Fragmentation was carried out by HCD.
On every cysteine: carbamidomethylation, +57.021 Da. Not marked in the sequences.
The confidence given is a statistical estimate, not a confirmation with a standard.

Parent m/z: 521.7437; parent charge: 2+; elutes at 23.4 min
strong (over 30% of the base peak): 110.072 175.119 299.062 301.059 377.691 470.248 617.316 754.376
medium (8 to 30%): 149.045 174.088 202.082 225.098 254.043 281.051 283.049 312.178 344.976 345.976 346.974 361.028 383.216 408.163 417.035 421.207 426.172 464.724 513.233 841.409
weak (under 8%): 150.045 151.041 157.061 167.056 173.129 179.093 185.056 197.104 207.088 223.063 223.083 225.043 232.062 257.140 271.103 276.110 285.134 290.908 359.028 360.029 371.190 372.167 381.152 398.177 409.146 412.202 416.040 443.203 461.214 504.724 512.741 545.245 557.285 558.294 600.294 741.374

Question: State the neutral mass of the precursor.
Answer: Applying (m/z − 1.00728) × 2 yields 1041.473 Da.

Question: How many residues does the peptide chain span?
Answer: 9 residues.

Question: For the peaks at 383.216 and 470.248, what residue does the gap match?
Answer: The step is 87.032; serine (S) has residue mass 87.032 and matches it.

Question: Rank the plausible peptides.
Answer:
  NSSHFSAHR (very high)

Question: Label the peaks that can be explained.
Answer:
ion	m/z
y5	617.316
y4	470.248
y1	175.119
imm H	110.072
y6	754.376
y6++	377.691
y7	841.409
precursor-NH3++	513.233
y7++	421.207
b2	202.082
int SH	225.098
b4	426.172
y3	383.216
y8++	464.724
a2	174.088
b4-H2O	408.163
y2	312.178
int HF	285.134
a4	398.177
b3-H2O	271.103
b4-NH3	409.146
int SH-H2O	207.088
int HF-CO	257.140
b2-NH3	185.056
y7-H2O++	412.202
precursor-H2O++	512.741
int SH-CO	197.104
int SHF	372.167
y5-NH3	600.294
int HFSA	443.203

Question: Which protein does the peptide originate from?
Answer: Zinc finger and SCAN domain-containing protein 20 (ZSCAN20, P17040), residues 1026 to 1034 (shared; other genes: 4).

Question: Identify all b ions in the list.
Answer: b2 and b4.

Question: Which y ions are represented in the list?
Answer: y1, y2, y3, y4, y5, y6, y7 and y8.